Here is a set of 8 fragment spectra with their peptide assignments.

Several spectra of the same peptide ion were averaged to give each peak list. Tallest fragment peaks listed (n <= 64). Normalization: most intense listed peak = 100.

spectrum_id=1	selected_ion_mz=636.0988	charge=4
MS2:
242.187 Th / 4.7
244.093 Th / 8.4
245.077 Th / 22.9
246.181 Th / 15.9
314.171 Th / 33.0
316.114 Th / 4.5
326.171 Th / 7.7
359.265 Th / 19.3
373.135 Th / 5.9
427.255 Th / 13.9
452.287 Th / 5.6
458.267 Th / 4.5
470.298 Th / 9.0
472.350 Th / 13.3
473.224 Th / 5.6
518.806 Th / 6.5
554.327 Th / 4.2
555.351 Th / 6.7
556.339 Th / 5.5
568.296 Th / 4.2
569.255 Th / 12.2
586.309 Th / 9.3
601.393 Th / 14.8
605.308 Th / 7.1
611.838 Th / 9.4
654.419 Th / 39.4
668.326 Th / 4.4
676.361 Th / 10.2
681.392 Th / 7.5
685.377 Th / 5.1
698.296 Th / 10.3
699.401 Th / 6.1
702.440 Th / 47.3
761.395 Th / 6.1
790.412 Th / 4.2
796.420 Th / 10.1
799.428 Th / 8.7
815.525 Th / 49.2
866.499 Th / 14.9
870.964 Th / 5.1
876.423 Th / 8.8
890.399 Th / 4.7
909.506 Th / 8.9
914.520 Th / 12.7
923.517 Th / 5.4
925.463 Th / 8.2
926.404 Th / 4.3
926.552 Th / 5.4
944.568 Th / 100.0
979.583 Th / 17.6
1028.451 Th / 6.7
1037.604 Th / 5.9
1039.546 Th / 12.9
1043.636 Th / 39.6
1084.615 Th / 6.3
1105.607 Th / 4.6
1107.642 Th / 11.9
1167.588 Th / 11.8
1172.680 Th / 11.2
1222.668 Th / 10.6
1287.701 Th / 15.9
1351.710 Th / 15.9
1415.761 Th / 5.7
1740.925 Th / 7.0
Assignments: 246.181: y2 +VK | 359.265: y3 +L | 472.350: y4 +I | 601.393: y5 +E | 702.440: y6 +T | 815.525: y7 +I | 944.568: y8 +E | 1043.636: y9 +V | 1172.680: y10 +E | 1287.701: y11 +D | 1415.761: y13 +GA | 1740.925: y16 +PDI | 870.964: y16^2+ | 1105.607: y20^2+ | 926.552: y8-H2O | 790.412: b15-H2O^2+ | 242.187: int. IK | 244.093: int. GAD | 245.077: int. DE | 314.171: int. AIE | 316.114: int. ADE | 326.171: int. PDI | 373.135: int. GADE | 427.255: int. AIEI | 470.298: int. EIKV | 473.224: int. EITE | 569.255: int. PDIGAD
First choice: M(ox)AIEIKVPDIGADEVEITEILVK
Reliability: 99%
Bonds covered: 13 of 22
Protein match: Dihydrolipoyllysine-residue acetyltransferase component of pyruvate dehydrogenase complex (aceF, P06959)

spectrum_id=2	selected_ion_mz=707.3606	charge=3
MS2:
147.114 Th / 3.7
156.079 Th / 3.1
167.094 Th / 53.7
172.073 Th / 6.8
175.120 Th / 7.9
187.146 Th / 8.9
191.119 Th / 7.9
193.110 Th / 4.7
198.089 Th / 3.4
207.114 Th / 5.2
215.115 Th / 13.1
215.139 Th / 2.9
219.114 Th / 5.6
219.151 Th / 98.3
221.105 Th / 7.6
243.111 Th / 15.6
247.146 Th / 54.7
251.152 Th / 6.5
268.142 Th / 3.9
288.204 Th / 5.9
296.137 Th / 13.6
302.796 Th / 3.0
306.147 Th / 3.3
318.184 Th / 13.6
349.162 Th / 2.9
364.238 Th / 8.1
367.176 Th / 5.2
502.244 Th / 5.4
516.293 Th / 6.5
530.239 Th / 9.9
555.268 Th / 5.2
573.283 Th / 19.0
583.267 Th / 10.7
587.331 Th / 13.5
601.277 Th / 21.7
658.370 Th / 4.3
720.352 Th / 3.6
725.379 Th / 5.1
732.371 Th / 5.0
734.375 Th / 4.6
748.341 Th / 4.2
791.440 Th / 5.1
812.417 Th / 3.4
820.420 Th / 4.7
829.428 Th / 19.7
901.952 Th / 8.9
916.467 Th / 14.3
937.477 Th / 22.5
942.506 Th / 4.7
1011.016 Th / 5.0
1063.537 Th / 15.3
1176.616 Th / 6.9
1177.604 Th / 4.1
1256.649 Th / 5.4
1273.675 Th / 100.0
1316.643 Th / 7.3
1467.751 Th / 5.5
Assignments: 175.120: y1 +R | 288.204: y2 +L | 516.293: y4 +NN | 587.331: y5 +A | 658.370: y6 +A | 829.428: y8 +GN | 916.467: y9 +S | 1063.537: y10 +F | 1176.616: y11 +I | 1273.675: y12 +P | 1467.751: y13 +H(cam) | 734.375: y13^2+ | 820.420: y15^2+ +AT | 901.952: y16^2+ +Y | 937.477: y17^2+ +A | 1011.016: y18^2+ +F | 247.146: b2 +VF | 318.184: b3 +A | 812.417: y8-NH3 | 1256.649: y12-NH3 | 725.379: y13-H2O^2+ | 219.151: a2 | 172.073: int. GN | 191.119: int. FA-CO | 219.114: int. FA | 243.111: int. GNA | 268.142: int. TH(cam)-CO | 296.137: int. TH(cam) | 306.147: int. AYA | 349.162: int. ATH(cam)-H2O | 367.176: int. ATH(cam) | 530.239: int. YATH(cam) | 1177.604: y11 M+1
First choice: VFAYATH(cam)PIFSGNAANNLR
Reliability: 99%
Bonds covered: 15 of 18
Protein match: Ribose-phosphate pyrophosphokinase (prs, P0A717)

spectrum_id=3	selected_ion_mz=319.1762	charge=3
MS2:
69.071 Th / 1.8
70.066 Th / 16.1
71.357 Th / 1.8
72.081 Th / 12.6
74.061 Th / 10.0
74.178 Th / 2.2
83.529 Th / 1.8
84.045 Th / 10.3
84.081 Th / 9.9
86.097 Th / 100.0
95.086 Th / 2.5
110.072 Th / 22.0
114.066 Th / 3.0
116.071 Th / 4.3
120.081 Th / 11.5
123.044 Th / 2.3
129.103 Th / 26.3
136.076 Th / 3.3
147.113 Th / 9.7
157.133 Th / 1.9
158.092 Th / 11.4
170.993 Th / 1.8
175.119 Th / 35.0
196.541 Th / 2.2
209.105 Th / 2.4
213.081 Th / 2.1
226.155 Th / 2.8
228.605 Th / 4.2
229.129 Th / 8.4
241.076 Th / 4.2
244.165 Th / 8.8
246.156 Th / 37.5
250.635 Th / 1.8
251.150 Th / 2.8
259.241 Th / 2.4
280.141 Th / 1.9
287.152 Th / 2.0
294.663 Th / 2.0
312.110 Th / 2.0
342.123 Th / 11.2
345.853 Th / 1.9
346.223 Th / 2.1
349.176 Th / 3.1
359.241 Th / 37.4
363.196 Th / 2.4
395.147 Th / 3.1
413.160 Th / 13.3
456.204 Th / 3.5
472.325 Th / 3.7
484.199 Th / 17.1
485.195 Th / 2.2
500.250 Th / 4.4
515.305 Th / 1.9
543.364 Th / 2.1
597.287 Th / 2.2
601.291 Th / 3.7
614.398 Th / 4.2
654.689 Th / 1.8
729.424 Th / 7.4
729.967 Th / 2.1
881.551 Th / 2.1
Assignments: 175.119: y1 +R | 246.156: y2 +A | 359.241: y3 +I | 472.325: y4 +I | 543.364: y5 +A | 614.398: y6 +A | 342.123: b3 +TCH | 413.160: b4 +A | 484.199: b5 +A | 597.287: b6 +I | 158.092: y1-NH3 | 229.129: y2-NH3 | 395.147: b4-H2O | 74.061: a1 | 456.204: a5 | 209.105: int. HA | 213.081: int. CH-CO | 241.076: int. CH | 280.141: int. HAA | 312.110: int. CHA | 86.097: immonium L/I | 110.072: immonium H | 485.195: b5 M+1
First choice: TCHAAIIAR
Reliability: 99%
Bonds covered: 6 of 8
Protein match: Phosphoenolpyruvate synthase (ppsA, P23538)

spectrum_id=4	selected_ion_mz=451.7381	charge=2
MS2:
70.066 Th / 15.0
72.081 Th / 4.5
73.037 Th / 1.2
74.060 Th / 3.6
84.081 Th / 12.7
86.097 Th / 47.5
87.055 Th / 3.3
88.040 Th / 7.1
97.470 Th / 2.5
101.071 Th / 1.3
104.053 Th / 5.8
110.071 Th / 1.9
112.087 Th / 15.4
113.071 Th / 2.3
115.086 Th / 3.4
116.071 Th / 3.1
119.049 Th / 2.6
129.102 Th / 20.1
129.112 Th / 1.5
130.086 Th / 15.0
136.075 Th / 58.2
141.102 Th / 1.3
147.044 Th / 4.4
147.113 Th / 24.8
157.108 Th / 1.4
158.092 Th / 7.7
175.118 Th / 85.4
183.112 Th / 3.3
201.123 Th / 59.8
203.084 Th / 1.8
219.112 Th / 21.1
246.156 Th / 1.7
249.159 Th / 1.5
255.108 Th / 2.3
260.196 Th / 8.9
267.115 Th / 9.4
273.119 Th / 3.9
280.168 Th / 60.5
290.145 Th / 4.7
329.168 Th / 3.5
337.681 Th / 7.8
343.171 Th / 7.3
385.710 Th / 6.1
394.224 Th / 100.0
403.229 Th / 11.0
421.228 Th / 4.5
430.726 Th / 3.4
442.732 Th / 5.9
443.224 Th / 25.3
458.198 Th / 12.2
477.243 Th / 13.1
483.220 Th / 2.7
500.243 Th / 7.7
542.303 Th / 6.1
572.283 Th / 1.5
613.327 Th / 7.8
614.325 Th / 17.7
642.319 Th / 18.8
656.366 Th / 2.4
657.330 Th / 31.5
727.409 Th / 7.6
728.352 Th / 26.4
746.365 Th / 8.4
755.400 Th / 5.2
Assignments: 175.118: y1 +R | 290.145: y2 +D | 403.229: y3 +I | 280.168: y4^2+ +R | 337.681: y5^2+ +D | 394.224: y6^2+ +L | 500.243: b4 | 613.327: b5 +I | 728.352: b6 +D | 157.108: y1-H2O | 158.092: y1-NH3 | 273.119: y2-NH3 | 542.303: y4-NH3 | 657.330: y5-NH3 | 329.168: y5-NH3^2+ | 385.710: y6-NH3^2+ | 483.220: b4-NH3 | 88.040: a1 | 201.123: a2 | 442.732: p-H2O^2+ | 443.224: p-NH3^2+ | 86.097: immonium L/I | 112.087: immonium R-NH3 | 129.112: immonium R
First choice: DLDRIDR
Reliability: 99%
Bonds covered: 6 of 6
Protein match: Leucine-responsive regulatory protein (lrp, P0ACJ0)

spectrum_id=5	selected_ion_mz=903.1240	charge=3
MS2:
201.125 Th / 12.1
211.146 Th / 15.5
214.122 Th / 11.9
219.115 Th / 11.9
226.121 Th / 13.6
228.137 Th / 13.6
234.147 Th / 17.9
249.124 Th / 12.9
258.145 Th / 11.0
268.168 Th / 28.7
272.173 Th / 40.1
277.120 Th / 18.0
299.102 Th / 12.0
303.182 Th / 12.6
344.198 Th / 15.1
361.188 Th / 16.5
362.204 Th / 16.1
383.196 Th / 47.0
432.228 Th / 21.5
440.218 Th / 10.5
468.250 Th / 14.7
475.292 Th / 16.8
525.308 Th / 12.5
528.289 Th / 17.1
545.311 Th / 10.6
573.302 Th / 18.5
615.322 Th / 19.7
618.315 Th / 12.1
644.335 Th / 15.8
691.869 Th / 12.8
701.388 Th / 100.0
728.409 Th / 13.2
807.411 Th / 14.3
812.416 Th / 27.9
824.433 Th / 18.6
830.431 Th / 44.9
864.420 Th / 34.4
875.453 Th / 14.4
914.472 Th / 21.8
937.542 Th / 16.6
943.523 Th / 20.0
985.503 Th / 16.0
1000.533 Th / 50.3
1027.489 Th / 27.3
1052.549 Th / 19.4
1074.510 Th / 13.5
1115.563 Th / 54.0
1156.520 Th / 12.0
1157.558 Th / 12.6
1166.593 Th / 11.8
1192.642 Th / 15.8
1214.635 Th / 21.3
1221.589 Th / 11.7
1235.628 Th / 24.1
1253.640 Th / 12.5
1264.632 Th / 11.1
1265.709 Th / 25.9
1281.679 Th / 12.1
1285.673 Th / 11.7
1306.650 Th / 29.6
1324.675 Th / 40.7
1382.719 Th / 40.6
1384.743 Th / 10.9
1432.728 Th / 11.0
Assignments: 234.147: y2 +SK | 362.204: y3 +Q | 475.292: y4 +L | 701.388: y6 +PE | 830.431: y7 +E | 943.523: y8 +I | 1000.533: y9 +G | 1115.563: y10 +D | 1214.635: y11 +V | 1285.673: y12 +A | 1382.719: y13 +P | 691.869: y13^2+ | 344.198: y3-H2O | 812.416: y7-H2O | 268.168: int. PAV | 383.196: int. PAVD | 440.218: int. PAVDG | 468.250: int. PELQ
First choice: LGFAIAHALD(co2)NSAPAVDGIEPELQSK
Reliability: 90%
Bonds covered: 11 of 25
Protein match: NADH-quinone oxidoreductase subunit G (nuoG, P33602)

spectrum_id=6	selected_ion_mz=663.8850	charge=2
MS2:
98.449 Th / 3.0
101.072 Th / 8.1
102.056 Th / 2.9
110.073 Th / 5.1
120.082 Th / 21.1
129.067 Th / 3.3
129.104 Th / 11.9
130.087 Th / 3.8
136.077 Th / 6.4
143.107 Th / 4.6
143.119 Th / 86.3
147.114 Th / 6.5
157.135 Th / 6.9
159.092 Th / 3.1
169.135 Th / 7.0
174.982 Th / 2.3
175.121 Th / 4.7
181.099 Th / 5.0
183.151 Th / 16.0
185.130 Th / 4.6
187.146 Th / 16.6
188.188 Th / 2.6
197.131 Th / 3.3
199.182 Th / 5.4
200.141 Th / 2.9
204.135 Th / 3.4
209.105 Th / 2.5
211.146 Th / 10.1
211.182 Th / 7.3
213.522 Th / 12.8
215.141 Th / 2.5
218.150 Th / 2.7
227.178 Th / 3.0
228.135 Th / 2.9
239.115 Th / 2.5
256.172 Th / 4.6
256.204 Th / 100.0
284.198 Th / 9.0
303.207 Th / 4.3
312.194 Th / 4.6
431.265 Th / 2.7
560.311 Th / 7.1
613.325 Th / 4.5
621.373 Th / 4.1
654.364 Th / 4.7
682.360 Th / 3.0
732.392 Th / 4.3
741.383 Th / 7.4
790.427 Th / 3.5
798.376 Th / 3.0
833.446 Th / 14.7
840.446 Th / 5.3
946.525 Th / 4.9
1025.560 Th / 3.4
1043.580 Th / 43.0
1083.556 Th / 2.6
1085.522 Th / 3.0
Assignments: 147.114: y1 +K | 204.135: y2 +G | 303.207: y3 +V | 431.265: y4 +Q | 560.311: y5 +E | 732.392: y7 +TA | 833.446: y8 +T | 946.525: y9 +L | 1043.580: y10 +P | 284.198: b2 +(cam)-LI | 129.104: y1-H2O | 130.087: y1-NH3 | 1025.560: y10-H2O | 143.119: a1 | 256.204: a2 | 183.151: int. IP-CO | 187.146: int. LT-CO | 197.131: int. LT-H2O | 200.141: int. QV-CO | 211.146: int. IP | 215.141: int. LT | 228.135: int. QV | 312.194: int. PLT | 613.325: int. PLTTAE | 101.072: immonium Q | 102.056: immonium E
First choice: (cam)-LIPLTTAEQVGK
Reliability: 99%
Bonds covered: 9 of 11
Protein match: Glucosamine-6-phosphate deaminase (nagB, P0A759)

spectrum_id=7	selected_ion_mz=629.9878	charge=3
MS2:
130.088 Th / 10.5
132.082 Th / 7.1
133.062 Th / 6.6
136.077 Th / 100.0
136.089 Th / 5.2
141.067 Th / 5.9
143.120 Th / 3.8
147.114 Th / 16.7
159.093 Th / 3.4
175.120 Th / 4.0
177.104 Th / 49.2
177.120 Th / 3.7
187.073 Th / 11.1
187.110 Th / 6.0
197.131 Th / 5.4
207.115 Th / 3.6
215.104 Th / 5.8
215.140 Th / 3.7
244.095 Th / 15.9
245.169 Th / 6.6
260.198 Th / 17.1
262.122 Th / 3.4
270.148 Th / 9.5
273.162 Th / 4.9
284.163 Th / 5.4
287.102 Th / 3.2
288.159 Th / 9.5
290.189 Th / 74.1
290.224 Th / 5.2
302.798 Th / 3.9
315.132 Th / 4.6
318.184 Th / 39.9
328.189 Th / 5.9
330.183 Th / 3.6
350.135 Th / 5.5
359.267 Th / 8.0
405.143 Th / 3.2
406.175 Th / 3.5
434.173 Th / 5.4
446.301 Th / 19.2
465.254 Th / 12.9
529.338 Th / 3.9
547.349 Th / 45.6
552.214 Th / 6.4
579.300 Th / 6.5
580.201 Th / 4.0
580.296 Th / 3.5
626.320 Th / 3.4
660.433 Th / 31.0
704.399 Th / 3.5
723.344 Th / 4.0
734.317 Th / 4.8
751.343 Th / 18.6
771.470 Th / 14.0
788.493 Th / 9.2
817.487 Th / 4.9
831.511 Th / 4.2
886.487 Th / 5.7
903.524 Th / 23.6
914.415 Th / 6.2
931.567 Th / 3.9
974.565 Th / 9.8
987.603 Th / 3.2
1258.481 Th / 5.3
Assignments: 147.114: y1 +K | 260.198: y2 +L | 359.267: y3 +V | 446.301: y4 +S | 547.349: y5 +T | 660.433: y6 +I | 788.493: y7 +Q | 903.524: y8 +D | 974.565: y9 +A | 751.343: b6 | 914.415: b7 +Y | 130.088: y1-NH3 | 215.140: y4-NH3^2+ | 529.338: y5-H2O | 771.470: y7-NH3 | 886.487: y8-NH3 | 734.317: b6-NH3 | 723.344: a6 | 187.073: int. AD | 187.110: int. SV | 244.095: int. DQ | 262.122: int. FN | 270.148: int. TSV-H2O | 288.159: int. TSV | 315.132: int. ADQ | 350.135: int. YAD | 406.175: int. NGYA | 136.077: immonium Y
First choice: (cm)-FLFNNGYADQITSVLK
Reliability: 99%
Bonds covered: 10 of 15
Protein match: Bifunctional aldehyde-alcohol dehydrogenase AdhE (adhE, P0A9Q7)

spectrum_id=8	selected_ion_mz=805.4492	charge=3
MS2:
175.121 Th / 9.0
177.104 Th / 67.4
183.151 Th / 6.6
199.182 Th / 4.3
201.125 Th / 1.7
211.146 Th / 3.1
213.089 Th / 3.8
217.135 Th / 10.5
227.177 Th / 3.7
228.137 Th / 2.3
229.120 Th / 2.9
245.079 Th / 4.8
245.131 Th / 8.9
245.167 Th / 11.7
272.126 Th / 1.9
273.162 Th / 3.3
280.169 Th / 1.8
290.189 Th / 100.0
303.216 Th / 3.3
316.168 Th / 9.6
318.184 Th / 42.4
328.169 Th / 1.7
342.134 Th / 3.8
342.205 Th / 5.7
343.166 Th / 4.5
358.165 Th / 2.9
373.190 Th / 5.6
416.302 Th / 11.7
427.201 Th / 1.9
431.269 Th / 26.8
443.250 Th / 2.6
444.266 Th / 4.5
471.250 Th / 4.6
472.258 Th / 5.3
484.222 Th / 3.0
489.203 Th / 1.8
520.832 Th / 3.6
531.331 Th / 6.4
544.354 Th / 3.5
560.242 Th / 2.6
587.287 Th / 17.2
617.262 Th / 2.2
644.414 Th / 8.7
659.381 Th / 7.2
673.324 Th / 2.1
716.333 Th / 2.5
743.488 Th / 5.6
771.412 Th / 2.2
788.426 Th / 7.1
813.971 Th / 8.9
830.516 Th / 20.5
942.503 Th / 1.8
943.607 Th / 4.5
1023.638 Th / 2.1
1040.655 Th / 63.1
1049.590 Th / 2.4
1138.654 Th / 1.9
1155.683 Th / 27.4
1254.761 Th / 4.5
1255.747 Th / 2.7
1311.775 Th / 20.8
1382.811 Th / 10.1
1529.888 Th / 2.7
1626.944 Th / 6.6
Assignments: 175.121: y1 +R | 303.216: y2 +K | 416.302: y3 +I | 531.331: y4 +D | 644.414: y5 +I | 743.488: y6 +V | 830.516: y7 +S | 943.607: y8 +I | 1040.655: y9 +P | 520.832: y9^2+ | 1155.683: y10 +D | 1254.761: y11 +V | 1311.775: y12 +G | 1382.811: y13 +A | 1529.888: y14 +F | 1626.944: y15 +P | 813.971: y15^2+ | 318.184: b2 +(cam)-FI | 431.269: b3 +L | 544.354: b4 +L | 659.381: b5 +D | 788.426: b6 +E | 1023.638: y9-NH3 | 1138.654: y10-NH3 | 177.104: a1 | 290.189: a2 | 183.151: int. PI-CO | 199.182: int. IL-CO | 201.125: int. IS | 211.146: int. PI | 213.089: int. DP | 217.135: int. PF-CO | 227.177: int. IL | 228.137: int. AGV | 229.120: int. LD | 245.079: int. DE | 245.131: int. PF | 272.126: int. GVD | 316.168: int. PFA | 342.134: int. DEP | 342.205: int. LLD | 343.166: int. AGVD | 358.165: int. LDE | 373.190: int. PFAG | 471.250: int. LLDE | 472.258: int. PFAGV | 489.203: int. DEPF | 587.287: int. PFAGVD | 1255.747: y11 M+1
First choice: (cam)-FILLDEPFAGVDPISVIDIKR
Reliability: 99%
Bonds covered: 19 of 20
Protein match: Lipopolysaccharide export system ATP-binding protein LptB (lptB, P0A9V1)

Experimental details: Sample species: Escherichia coli. Which fragmentation method? HCD.